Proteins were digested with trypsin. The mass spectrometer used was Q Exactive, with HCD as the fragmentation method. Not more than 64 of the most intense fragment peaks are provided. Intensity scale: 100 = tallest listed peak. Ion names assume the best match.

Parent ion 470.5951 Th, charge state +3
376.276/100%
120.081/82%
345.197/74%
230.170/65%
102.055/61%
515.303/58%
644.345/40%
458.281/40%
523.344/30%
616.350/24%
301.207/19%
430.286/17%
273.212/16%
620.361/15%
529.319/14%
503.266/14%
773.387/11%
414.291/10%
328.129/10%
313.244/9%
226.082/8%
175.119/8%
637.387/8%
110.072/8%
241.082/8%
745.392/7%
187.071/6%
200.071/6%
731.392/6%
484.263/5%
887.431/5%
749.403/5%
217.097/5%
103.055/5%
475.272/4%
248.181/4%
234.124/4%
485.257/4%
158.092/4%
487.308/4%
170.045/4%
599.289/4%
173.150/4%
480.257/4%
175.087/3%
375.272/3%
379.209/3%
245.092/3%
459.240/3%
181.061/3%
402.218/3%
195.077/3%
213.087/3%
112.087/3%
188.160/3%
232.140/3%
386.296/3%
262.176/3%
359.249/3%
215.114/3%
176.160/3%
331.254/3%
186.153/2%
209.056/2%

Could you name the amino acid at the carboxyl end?
K, that is, lysine.

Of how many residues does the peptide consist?
Peptide length = 8 residues.

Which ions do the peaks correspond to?
y1 +K(tmt)	376.276
y2 +F	523.344
y2^2+	262.176
y3 +N	637.387
b1 +(tmt)-D	345.197
b2 +L	458.281
b3 +G	515.303
b4 +E	644.345
b5 +E	773.387
b6 +N	887.431
y1-NH3	359.249
y3-NH3	620.361
y4-NH3	749.403
a2	430.286
a3	487.308
a4	616.350
a5	745.392
GE internal	187.071
Imm-E	102.055
Imm-F	120.081
cleaved tag	230.170

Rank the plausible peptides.
(tmt)-DLGEENFK(tmt)
Conf.: almost certain, 99%

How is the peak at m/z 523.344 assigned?
It is y2 at m/z 523.344: the last 2 residues (FK), charge 1+.

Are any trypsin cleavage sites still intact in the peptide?
No, none.

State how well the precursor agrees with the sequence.
The error is +2.2 ppm relative to the theoretical m/z of 470.5941.